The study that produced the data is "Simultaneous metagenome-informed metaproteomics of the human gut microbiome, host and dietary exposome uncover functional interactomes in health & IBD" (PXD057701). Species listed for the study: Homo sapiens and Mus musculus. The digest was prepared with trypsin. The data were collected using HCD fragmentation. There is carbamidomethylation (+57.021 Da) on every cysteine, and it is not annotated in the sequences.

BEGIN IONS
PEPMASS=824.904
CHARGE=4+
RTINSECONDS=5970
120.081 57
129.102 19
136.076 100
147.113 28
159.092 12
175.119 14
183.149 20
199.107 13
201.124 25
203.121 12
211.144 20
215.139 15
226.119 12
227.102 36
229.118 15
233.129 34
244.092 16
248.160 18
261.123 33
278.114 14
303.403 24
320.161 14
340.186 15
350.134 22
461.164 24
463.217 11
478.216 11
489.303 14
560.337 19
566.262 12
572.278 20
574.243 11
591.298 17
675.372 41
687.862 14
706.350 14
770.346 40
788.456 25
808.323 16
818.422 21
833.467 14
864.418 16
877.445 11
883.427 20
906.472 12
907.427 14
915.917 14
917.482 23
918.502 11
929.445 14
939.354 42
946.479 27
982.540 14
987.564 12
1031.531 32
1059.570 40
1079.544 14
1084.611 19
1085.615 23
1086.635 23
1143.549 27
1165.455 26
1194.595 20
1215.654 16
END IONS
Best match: LDPSDAM[Oxidation]FVDVIHTDSAPIIPYLGFGM[Oxidation]SQK
Certainty: 0.60
Measured neutral mass: 3295.587 Da
Fragment matches: 136.08 is imm. Y | 120.08 is imm. F | 770.35 is y7 | 147.11 is y1 | 1143.55 is y10 | 201.12 is a2 | 883.43 is y8 | 572.28 is y10^2+ | 129.10 is y1-18 | 229.12 is b2 | 1079.54 is y10-64 | 915.92 is b17^2+ | 706.35 is y7-64 | 566.26 is y5